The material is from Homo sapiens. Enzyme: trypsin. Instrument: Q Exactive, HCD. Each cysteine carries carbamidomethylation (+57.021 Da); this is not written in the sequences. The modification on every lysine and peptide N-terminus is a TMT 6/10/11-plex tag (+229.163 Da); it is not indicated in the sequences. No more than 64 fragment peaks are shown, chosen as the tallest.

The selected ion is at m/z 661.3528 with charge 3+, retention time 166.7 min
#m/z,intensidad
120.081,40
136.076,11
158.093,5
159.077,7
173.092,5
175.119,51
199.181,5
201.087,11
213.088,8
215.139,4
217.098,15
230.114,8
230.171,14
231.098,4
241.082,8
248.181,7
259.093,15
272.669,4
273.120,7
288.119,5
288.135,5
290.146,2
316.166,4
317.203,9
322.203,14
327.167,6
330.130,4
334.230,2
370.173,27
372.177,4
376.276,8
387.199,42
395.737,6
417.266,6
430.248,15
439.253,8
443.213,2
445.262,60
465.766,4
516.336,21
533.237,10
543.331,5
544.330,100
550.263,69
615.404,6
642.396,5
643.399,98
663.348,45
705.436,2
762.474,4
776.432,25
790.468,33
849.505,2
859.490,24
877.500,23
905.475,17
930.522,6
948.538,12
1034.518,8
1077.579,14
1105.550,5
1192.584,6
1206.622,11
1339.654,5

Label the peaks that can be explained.
120.081 → imm. F
136.076 → imm. Y
158.093 → y1-NH3
159.077 → internal SA
173.092 → internal AE-CO
175.119 → y1
201.087 → internal AE
213.088 → internal PD
230.171 → whole tag
231.098 → internal EE-CO
241.082 → internal EE-H2O
259.093 → internal EE
273.120 → y2-NH3
288.119 → internal SAE
290.146 → y2
317.203 → b1
330.130 → internal AEE
370.173 → y3-NH3
372.177 → internal EEL
387.199 → y3
417.266 → a2
443.213 → internal AEEL
445.262 → b2
516.336 → a3
533.237 → y4-NH3
544.330 → b3
550.263 → y4
615.404 → a4
643.399 → b4
663.348 → y5
762.474 → a5
776.432 → y6
790.468 → b5
849.505 → a6
859.490 → b6-H2O
877.500 → b6
905.475 → y7
930.522 → b7-H2O
948.538 → b7
1034.518 → y8
1077.579 → b8
1105.550 → y9
1192.584 → y10
1206.622 → b9
1339.654 → y11

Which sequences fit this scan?
SQVVFSAEELIYPDR
Assignment confidence: almost certain